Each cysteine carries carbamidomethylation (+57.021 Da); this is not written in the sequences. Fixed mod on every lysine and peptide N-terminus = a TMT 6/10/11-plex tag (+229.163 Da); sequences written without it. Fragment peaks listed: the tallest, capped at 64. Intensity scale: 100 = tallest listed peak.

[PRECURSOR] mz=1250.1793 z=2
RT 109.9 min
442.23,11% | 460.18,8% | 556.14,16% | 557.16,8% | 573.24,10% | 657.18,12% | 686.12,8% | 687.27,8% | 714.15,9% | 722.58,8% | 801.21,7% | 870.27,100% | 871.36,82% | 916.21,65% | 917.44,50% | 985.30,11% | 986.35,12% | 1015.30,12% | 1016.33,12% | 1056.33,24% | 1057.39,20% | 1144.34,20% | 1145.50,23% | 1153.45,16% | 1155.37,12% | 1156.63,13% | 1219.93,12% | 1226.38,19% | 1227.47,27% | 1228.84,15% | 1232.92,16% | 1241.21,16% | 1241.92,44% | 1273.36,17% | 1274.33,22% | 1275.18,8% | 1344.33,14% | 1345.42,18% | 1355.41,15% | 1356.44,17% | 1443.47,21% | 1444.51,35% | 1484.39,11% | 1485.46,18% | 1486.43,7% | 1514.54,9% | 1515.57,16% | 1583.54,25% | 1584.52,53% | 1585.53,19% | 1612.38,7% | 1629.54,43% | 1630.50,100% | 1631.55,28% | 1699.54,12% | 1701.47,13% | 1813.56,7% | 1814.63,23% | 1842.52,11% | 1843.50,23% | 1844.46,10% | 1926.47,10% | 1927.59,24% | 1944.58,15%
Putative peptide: VLNTGSDVEEAVADALLLGDIR (99%)
PTMs: only the fixed ones; Chemical formula: C105[13C]4H184N27[15N]O38; Mass error: +0.4 ppm; Bonds covered: 13 of 21; Taxon: Mus musculus; Precursor neutral mass: 2498.344 Da
What each peak is:
mz,ion
556.14,b3
557.16,b3 M+1
657.18,b4
686.12,y6
714.15,b5
801.21,b6
870.27,y8
916.21,b7
985.30,y9
1015.30,b8
1056.33,y10
1057.39,y10 M+1
1144.34,b9
1155.37,y11
1226.38,y12
1241.21,parent-H2O²⁺
1241.92,parent-NH3²⁺
1273.36,b10
1344.33,b11
1355.41,y13
1443.47,b12
1514.54,b13
1583.54,y15
1612.38,b14-NH3
1629.54,b14
1813.56,b16

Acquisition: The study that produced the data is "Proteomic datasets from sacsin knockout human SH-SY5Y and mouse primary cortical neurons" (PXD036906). Derived from Mus musculus. Digestion of the proteins employed trypsin. Fragmentation was done with CID. Fragment m/z values are accurate only to about 0.5.